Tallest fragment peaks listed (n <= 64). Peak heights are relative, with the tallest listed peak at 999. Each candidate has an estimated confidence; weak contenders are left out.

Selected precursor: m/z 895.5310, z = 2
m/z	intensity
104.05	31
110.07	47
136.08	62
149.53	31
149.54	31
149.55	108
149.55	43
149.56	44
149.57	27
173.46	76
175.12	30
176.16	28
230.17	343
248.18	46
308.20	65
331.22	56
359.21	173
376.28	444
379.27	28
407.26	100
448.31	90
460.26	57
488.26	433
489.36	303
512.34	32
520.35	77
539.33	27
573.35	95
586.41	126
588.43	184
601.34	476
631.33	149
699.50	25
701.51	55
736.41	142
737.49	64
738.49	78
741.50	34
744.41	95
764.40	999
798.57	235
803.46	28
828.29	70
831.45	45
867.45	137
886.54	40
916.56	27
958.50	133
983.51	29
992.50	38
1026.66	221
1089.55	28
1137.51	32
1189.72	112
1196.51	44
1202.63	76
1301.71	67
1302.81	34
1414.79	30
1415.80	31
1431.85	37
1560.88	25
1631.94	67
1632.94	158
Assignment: (tmt)-EELYMPPLVIK(tmt)
Match probability: 0.99
Modifications: a TMT 6/10/11-plex tag on the N-terminus and a TMT 6/10/11-plex tag on K11
Formula: C79[13C]8H142N14[15N]2O21S
Calculated mass: 1789.0465 Da
Precursor error: +0.5 ppm
Bond coverage: 10 of 10
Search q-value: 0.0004
Source protein: Myoferlin (MYOF, Q9NZM1)
Protein's organism: Homo sapiens
Measured neutral mass: 1789.047 Da
Labelled peaks: 376.28 -> y1+, 489.36 -> y2+, 588.43 -> y3+, 701.51 -> y4+, 798.57 -> y5+, 448.31 -> y6++, 1026.66 -> y7+, 1189.72 -> y8+, 1302.81 -> y9+, 1431.85 -> y10+, 359.21 -> b1+, 488.26 -> b2+, 601.34 -> b3+, 764.40 -> b4+, 992.50 -> b6+, 1089.55 -> b7+, 1202.63 -> b8+, 1301.71 -> b9+, 1414.79 -> b10+, 331.22 -> a1+, 460.26 -> a2+, 573.35 -> a3+, 736.41 -> a4+, 308.20 -> int. PPL, 407.26 -> int. PPLV, 520.35 -> int. PPLVI, 104.05 -> immonium M, 136.08 -> immonium Y, 230.17 -> whole tag, 1415.80 -> b10+ 13C

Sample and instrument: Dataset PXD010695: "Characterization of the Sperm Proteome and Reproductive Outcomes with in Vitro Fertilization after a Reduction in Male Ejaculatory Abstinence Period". This sample is of Homo sapiens origin. Sample conditions: material: sperm from semen; clinical group: normal. Digestion of the proteins employed trypsin. Spectra were acquired by HCD fragmentation; the instrument was Orbitrap Fusion.